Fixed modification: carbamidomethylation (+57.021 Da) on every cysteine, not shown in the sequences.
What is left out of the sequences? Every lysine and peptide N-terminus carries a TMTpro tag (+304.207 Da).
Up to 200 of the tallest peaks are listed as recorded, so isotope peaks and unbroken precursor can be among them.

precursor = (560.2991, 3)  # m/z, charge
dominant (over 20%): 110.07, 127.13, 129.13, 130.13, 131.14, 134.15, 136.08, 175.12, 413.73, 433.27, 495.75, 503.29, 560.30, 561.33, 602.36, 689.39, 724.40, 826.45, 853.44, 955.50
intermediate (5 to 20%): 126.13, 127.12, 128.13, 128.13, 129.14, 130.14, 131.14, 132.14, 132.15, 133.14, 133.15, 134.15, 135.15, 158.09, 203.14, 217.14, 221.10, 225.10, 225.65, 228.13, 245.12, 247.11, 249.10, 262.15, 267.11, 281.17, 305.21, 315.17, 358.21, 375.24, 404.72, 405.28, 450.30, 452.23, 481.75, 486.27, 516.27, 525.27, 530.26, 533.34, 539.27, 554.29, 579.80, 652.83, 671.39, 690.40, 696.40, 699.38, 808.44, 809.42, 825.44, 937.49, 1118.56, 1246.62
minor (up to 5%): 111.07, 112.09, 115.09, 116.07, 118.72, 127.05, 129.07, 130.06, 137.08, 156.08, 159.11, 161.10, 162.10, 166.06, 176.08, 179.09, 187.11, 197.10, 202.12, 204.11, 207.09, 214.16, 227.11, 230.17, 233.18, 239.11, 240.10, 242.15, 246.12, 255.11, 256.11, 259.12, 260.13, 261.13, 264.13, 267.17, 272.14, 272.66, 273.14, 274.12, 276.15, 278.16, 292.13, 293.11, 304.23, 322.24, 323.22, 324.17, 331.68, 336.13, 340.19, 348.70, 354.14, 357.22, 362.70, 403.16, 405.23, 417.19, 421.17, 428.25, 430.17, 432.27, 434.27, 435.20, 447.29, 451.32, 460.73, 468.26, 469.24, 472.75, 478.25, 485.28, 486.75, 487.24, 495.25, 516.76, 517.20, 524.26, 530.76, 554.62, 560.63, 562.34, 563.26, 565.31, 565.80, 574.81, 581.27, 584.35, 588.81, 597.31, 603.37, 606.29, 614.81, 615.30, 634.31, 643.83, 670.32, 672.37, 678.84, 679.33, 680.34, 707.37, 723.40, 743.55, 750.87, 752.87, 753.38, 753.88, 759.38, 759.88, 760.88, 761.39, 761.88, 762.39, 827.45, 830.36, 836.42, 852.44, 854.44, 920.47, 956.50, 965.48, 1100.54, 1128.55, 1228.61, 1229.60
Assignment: QQYEHSVQISR, 0.99
Bond coverage: 10 of 10; Protein: SEC14-like protein 2 (SEC14L2, O76054); Measured neutral mass: 1677.875 Da; Order not fixed by the main ion series: none
Peaks accounted for:
y6	689.39
H immonium	110.07
Y immonium	136.08
y7	826.45
b1	433.27
precursor³⁺	560.30
b4	853.44
y5	602.36
b3	724.40
y1	175.12
y8	955.50
y4	503.29
reporter ion	131.14
b5²⁺	495.75
reporter ion	130.13
reporter ion	129.13
reporter ion	127.13
reporter ion	134.15
y7²⁺	413.73
reporter ion	132.14
reporter ion	134.15
reporter ion	132.15
b6²⁺	539.27
y9	1118.56
reporter ion	127.12
reporter ion	129.14
reporter ion	128.13
b6-H2O²⁺	530.26
y7-H2O²⁺	404.72
reporter ion	130.14
reporter ion	133.14
reporter ion	133.15
reporter ion	128.13
reporter ion	131.14
reporter ion	135.15
reporter ion	126.13
SVQ internal	315.17
y10	1246.62
y3	375.24
y2	262.15
y7-H2O	808.44
precursor-H2O³⁺	554.29
y2-NH3	245.12
a4	825.44
a3	696.40
HS internal	225.10
b7-H2O²⁺	579.80
y8-H2O	937.49
y1-NH3	158.09
intact tag	305.21
a2	533.34
y4-NH3	486.27
y7-NH3	809.42
EH internal	267.11
y6-H2O	671.39
a1	405.28
y6 iso1	690.40
EH-H2O internal	249.10
VQ internal	228.13
y3-NH3	358.21
b8²⁺	652.83
HSVQ internal	452.23
y10-H2O	1228.61
R-NH3 immonium	112.09
YE internal	293.11
y10-NH3	1229.60
b4-NH3	836.42
y8-H2O²⁺	469.24
y4-H2O	485.28
y6-NH3	672.37
y7 iso1	827.45
EH-CO internal	239.11
y10-NH3²⁺	615.30
precursor-H2O³⁺ iso1	554.62
QI-CO internal	214.16
YEH internal	430.17
EHS-H2O internal	336.13
y10-H2O²⁺	614.81
SVQI internal	428.25
SV-CO internal	159.11
b5-NH3²⁺	487.24
b7²⁺	588.81
HS-H2O internal	207.09
b8-H2O²⁺	643.83
b5-H2O²⁺	486.75
precursor³⁺ iso1	560.63
y9-H2O	1100.54
HSV internal	324.17
b4 iso1	854.44
b3-NH3	707.37
SV internal	187.11
y5 iso1	603.37
EHS internal	354.14
y5-H2O	584.35
QYE-H2O internal	403.16
H immonium iso1	111.07
y8²⁺	478.25
QY internal	292.13
HS-CO internal	197.10
QY-CO internal	264.13
b1 iso1	434.27
y8 iso1	956.50
QI internal	242.15
y3-H2O	357.22
QYE internal	421.17
Y immonium iso1	137.08
YEHS internal	517.20
b6-H2O²⁺ iso1	530.76
y7-H2O²⁺ iso1	405.23

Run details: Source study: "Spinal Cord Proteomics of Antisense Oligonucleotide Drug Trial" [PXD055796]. Source organism: Homo sapiens. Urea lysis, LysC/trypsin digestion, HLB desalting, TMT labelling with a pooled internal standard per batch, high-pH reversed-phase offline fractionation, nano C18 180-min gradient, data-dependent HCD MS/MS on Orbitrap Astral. Conditions of this sample: run type: fraction series; material: spinal cord tissue; extract: high-pH reversed-phase peptide fraction; fraction: 55. Cleavage enzyme: trypsin. Spectra from Orbitrap Astral, fragmentation method HCD.